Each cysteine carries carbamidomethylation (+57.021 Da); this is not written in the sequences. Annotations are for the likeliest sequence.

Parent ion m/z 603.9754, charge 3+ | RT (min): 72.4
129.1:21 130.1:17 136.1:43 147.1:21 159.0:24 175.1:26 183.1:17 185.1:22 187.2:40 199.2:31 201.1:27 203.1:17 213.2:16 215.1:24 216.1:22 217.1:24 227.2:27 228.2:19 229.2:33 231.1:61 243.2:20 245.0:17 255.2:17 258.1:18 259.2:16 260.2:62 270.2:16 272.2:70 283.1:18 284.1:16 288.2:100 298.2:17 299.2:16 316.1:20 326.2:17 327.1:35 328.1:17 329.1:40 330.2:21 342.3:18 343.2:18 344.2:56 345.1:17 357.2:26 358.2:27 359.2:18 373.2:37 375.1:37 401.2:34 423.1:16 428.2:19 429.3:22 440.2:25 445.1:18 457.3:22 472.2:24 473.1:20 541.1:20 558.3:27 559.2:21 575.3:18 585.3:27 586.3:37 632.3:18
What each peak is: 175.1 y1; 260.2 b2; 272.2 y2; 357.2 b3-H2O; 375.1 b3; 472.2 b4-H2O; 541.1 y5; 632.3 b6
Match: CVDDAAIVLGALAGPDPR
Confidence: good
Lower-ranked matches: none
Error: -2.6 ppm
Explained intensity: 17%
Bonds covered: 6 of 17
From protein: Glutamyl-tRNA(Gln) amidotransferase subunit A, mitochondrial (QRSL1, Q9H0R6)
Residues whose order the peaks leave open: C1-V2, D4-A6, I7-A13, G14-D16

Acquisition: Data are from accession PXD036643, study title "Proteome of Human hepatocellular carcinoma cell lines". Taxonomy: Homo sapiens. Sample conditions: run type: fraction series; strain: HCCLM3; material: cultured cells; health: hepatocellular carcinoma; medium: DMEM with 10% fetal bovine serum; extract: whole-cell lysate tryptic peptides, high-pH reversed-phase fractionated; fraction: 4. The proteins underwent trypsin digestion. Spectra from Q Exactive HF, fragmentation method HCD. Low-resolution MS/MS; allow 0.5 m/z on fragment masses.